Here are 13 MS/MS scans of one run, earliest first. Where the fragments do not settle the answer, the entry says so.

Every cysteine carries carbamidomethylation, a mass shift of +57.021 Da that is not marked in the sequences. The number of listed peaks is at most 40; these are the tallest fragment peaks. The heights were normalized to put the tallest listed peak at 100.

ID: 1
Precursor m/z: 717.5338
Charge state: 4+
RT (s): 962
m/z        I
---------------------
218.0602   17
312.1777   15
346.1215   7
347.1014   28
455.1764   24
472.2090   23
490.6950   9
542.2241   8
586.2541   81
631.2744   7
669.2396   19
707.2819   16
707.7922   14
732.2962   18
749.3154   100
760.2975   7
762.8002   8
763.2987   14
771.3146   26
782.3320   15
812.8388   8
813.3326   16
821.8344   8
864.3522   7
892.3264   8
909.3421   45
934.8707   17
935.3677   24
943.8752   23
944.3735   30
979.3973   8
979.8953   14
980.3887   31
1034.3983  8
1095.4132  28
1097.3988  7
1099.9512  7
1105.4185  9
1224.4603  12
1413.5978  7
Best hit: CGEQGHIARDCEQTEDACYNCHR as its M+1 isotope (very strong, 99%)
Chemical formula: C110H168N40O43S4 | Matched intensity: 90% | Backbone bonds with an ion: 14 of 22 | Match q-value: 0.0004
Matched peaks: b2 218.0602; y2 312.1777; b3 347.1014; y6²⁺ 455.1764; y3 472.2090; y7²⁺ 490.6950; y4 586.2541; b6 669.2396; b12²⁺ 707.2819; y5-NH3 732.2962; y5 749.3154; b13-NH3²⁺ 762.8002; b13-NH3²⁺ isotope 763.2987; b13²⁺ 771.3146; b7 782.3320; b14-H2O²⁺ 812.8388; b14-NH3²⁺ 813.3326; b14²⁺ 821.8344; y6-NH3 892.3264; y6 909.3421; b16-H2O²⁺ 934.8707; b16-NH3²⁺ 935.3677; b16²⁺ 943.8752; b16²⁺ isotope 944.3735; b17²⁺ 979.3973; b17²⁺ isotope 979.8953; y7 980.3887; y16-NH3²⁺ 1034.3983; y8 1095.4132; y9 1224.4603

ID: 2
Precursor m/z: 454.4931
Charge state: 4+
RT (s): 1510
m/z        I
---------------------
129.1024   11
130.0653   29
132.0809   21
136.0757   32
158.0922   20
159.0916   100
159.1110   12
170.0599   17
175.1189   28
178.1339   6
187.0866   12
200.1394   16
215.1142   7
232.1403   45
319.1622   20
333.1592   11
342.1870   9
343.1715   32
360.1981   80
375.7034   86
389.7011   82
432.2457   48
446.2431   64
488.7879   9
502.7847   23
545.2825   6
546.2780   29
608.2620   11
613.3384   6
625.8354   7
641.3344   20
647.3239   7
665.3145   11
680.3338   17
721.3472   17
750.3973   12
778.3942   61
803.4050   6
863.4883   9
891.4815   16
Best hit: LGGREQHIIYTWQGR as its M+1 isotope (very strong, 99%)
Chemical formula: C81H124N26O22 | Matched intensity: 67% | Backbone bonds with an ion: 9 of 14 | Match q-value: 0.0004 | Species: Salmo salar
Matched peaks: immonium Y 136.0757; y1-NH3 158.0922; immonium W 159.0916; y1 175.1189; a3 200.1394; y2-NH3 215.1142; y2 232.1403; y3-H2O 342.1870; y3-NH3 343.1715; y3 360.1981; b7²⁺ 389.7011; b8²⁺ 446.2431; b9²⁺ 502.7847; y4 546.2780; a6 613.3384; b11-H2O²⁺ 625.8354; b6 641.3344; y5 647.3239; a7 750.3973; b7 778.3942; a8 863.4883; b8 891.4815

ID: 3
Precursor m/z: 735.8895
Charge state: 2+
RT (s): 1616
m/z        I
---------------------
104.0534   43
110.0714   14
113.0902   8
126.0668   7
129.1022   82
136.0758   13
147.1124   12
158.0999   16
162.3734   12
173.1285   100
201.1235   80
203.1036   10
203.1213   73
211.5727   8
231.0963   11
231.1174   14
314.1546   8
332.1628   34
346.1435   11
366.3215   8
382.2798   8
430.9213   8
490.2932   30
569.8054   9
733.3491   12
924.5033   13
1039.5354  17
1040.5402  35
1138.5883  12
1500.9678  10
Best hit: SIMVDYTGIKSQK as its M+1 isotope (very strong, 99%)
Chemical formula: C64H108N16O21S | Matched intensity: 69% | Backbone bonds with an ion: 6 of 12 | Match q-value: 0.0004 | Species: Salmo salar
Matched peaks: immonium M 104.0534; y1-H2O 129.1022; immonium Y 136.0758; y1 147.1124; a2 173.1285; b2 201.1235; b3-H2O 314.1546; b3 332.1628; int MVD 346.1435; y4 490.2932; y10²⁺ 569.8054; y8 924.5033; y9 1039.5354; y9 isotope 1040.5402; y10 1138.5883

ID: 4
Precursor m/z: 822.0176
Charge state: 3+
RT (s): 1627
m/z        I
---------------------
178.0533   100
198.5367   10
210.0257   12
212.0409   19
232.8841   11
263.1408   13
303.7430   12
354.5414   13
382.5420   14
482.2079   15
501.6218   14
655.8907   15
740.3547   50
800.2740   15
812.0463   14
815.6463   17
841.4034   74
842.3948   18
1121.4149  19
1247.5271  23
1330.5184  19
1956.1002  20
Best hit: CPTCDHSLMLDYQTGKYCGR as its M+2 isotope (weak, 60%)
Matched peaks: y6 740.3547; y7 841.4034; y10 1247.5271; b11 1330.5184

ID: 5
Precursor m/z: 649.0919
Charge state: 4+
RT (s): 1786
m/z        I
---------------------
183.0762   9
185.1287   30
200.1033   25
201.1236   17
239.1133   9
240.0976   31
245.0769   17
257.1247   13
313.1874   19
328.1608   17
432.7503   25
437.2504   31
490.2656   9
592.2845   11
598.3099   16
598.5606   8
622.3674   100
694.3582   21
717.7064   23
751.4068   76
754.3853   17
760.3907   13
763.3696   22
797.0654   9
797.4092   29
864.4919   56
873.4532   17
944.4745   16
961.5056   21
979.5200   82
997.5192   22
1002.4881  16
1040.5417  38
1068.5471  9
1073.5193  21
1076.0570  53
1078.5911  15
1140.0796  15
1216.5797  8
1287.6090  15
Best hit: IAQQASASGRVTVDEVDLEGKYVR as its M+2 isotope (strong, 90%)
Chemical formula: C110H183N33O39 | Matched intensity: 69% | Backbone bonds with an ion: 11 of 23 | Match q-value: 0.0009
Matched peaks: b2 185.1287; int AQ 200.1033; int VT 201.1236; int DE 245.0769; int QQ 257.1247; b3 313.1874; int AQQ 328.1608; y7²⁺ 432.7503; y3 437.2504; y8²⁺ 490.2656; y5 622.3674; y20³⁺ 717.7064; y6 751.4068; y21³⁺ 760.3907; y7 864.4919; y17²⁺ 961.5056; y8 979.5200; y19²⁺ 1040.5417; y20²⁺ 1076.0570; y9 1078.5911; y21²⁺ 1140.0796

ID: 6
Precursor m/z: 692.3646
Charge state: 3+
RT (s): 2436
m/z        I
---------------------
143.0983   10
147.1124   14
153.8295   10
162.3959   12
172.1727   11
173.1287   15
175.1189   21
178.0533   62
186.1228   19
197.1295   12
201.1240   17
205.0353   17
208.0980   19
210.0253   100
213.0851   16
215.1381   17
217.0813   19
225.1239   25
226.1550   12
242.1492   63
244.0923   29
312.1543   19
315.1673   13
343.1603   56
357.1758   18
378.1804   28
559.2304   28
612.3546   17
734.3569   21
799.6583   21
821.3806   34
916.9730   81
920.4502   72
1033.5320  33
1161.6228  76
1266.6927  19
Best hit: LQSEVNELKIVSDQLCAK as its M+1 isotope (strong, 90%)
Chemical formula: C88H152N24O31S | Matched intensity: 55% | Backbone bonds with an ion: 7 of 17 | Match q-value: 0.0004
Matched peaks: y1 147.1124; y2-NH3 201.1240; int SE 217.0813; b2-NH3 225.1239; b2 242.1492; int NE 244.0923; b3-NH3 312.1543; int EVN 343.1603; int NEL 357.1758; y3 378.1804; y7 821.3806; y16²⁺ 916.9730; y8 920.4502; y9 1033.5320; y10 1161.6228

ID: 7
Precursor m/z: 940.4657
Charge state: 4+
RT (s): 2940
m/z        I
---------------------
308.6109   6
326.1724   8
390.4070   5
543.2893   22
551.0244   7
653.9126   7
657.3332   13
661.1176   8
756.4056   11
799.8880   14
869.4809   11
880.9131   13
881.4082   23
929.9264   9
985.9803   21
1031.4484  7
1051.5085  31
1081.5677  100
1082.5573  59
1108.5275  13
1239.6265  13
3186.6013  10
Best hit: FVADVQISHGFMHAGYPIMIQSSSAPDLVNPEAAR as its M+3 isotope (strong, 90%)
Chemical formula: C167H255N45O50S2 | Matched intensity: 68% | Backbone bonds with an ion: 10 of 34 | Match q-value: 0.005
Matched peaks: int PDL 326.1724; y5 543.2893; y6 657.3332; y7 756.4056; y8 869.4809; b16²⁺ 880.9131; b16²⁺ isotope 881.4082; b18²⁺ 985.9803; b19²⁺ 1051.5085; y10 1081.5677; y31³⁺ 1108.5275; y12 1239.6265

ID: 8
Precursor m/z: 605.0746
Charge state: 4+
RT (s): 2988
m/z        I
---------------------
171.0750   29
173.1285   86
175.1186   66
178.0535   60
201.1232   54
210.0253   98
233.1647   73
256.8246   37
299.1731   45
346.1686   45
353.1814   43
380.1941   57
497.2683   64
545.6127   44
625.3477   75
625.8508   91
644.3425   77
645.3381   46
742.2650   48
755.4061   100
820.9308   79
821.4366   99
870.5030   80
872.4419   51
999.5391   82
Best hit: QSSLVFIMPYHLEPLDRLEK as its M+2 isotope (strong, 90%)
Chemical formula: C111H175N27O31S | Matched intensity: 49% | Backbone bonds with an ion: 5 of 19 | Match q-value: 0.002 | Species: Salmo salar
Matched peaks: int HLE 380.1941; b5-H2O 497.2683; y10²⁺ 625.3477; y10²⁺ isotope 625.8508; b6-H2O 644.3425; y12²⁺ 755.4061; y13²⁺ 820.9308; y13²⁺ isotope 821.4366; y7 870.5030; y8 999.5391

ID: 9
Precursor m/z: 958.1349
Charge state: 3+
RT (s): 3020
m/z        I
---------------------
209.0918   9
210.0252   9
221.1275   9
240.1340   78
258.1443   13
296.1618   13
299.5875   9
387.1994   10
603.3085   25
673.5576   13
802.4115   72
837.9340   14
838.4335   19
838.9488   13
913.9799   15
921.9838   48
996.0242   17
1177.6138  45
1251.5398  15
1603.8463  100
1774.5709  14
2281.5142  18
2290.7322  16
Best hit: GSIFTDCTFPAAPESLGFKELGPNTSK as its M+1 isotope (weak, 60%)
Matched peaks: b3-H2O 240.1340; b3 258.1443; b4-H2O 387.1994; y6 603.3085; y15²⁺ 802.4115; y16²⁺ 837.9340; y16²⁺ isotope 838.4335; y18²⁺ 921.9838; y11 1177.6138; y15 1603.8463

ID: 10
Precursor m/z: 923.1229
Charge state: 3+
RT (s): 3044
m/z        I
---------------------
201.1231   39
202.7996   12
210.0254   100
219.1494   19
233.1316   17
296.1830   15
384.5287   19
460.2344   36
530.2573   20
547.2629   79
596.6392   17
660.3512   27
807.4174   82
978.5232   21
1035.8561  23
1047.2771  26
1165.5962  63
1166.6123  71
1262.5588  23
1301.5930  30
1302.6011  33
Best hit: VRINCNTAGGEEWLSTGLFLSPGMR as its M+2 isotope (strong, 90%)
Chemical formula: C119H189N35O37S2 | Matched intensity: 50% | Backbone bonds with an ion: 6 of 24 | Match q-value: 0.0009 | Species: Salmo salar
Matched peaks: int LS 201.1231; y4 460.2344; y5 547.2629; y6 660.3512; y7 807.4174; y11 1165.5962; b12 1301.5930; b12 isotope 1302.6011

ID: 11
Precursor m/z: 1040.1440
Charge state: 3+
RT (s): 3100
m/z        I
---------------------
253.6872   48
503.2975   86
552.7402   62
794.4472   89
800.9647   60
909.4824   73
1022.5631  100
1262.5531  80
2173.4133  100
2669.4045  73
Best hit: LTLDDAYQENCDEDNLWLDYKNITR as its M+1 isotope (weak, 60%)
Matched peaks: y4 503.2975; y6 794.4472; y7 909.4824; y8 1022.5631

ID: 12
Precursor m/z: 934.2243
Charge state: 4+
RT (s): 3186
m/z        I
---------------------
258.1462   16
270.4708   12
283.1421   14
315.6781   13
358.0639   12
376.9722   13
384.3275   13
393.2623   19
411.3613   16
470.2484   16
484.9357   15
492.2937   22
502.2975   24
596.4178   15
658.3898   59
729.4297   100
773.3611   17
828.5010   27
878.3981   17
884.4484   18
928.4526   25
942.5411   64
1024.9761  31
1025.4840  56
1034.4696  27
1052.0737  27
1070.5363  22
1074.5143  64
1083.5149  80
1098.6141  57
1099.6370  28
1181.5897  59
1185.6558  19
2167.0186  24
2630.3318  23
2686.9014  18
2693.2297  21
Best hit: LGIHASSFN(+0.98)GWVLGEHGDTSVPVWSGVNVAGVNLQK as its M+1 isotope (strong, 90%)
Chemical formula: C168H254N46O51 | Matched intensity: 64% | Backbone bonds with an ion: 11 of 35 | Species: Salmo salar
Matched peaks: y2-NH3 258.1462; b5 492.2937; y4 502.2975; y6 658.3898; y7 729.4297; y8 828.5010; b9 928.4526; y9 942.5411; b20-H2O²⁺ 1024.9761; b20-NH3²⁺ 1025.4840; b21-H2O²⁺ 1074.5143; b21²⁺ 1083.5149; y11 1098.6141; b23²⁺ 1181.5897; y12 1185.6558

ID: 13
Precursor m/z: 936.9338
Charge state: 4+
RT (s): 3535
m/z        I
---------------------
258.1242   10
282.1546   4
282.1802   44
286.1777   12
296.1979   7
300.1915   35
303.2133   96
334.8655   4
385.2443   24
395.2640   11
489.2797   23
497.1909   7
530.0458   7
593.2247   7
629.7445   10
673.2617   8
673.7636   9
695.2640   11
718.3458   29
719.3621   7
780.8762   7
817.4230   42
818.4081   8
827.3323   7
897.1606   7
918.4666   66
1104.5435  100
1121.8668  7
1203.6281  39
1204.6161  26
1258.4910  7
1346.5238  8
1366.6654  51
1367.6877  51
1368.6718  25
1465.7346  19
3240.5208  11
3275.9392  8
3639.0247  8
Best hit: VVTLAWSPDNEHFASGGMDMMVYVWTVNDADKR as its M+3 isotope (moderate, 75%); alternatively VVTLAWSPDN(+0.98)EHFASGGMDMMVYVWTVNDADKR as its M+2 isotope (very weak, 15%)
Matched peaks (best match): int AW 258.1242; b3-H2O 282.1802; int TLA 286.1777; b3 300.1915; y2 303.2133; int VTLA 385.2443; b4-H2O 395.2640; y4 489.2797; y6 718.3458; y7 817.4230; y8 918.4666; y9 1104.5435; y10 1203.6281; y11 1366.6654; y12 1465.7346

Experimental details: Sample species: Salmo salar. Skin mucus soluble protein (20 µg in PBS, pH 8 with ammonium bicarbonate) digested with trypsin overnight; nanoLC (Ultimate 3000) coupled to Q Exactive LC-MS/MS; MaxQuant label-free (MaxLFQ) quantification against salmon proteome. Recorded for this sample: material: skin mucus; time: 7 weeks of feeding. The enzyme used for digestion was trypsin. Spectra were acquired by HCD fragmentation; the instrument was Q Exactive.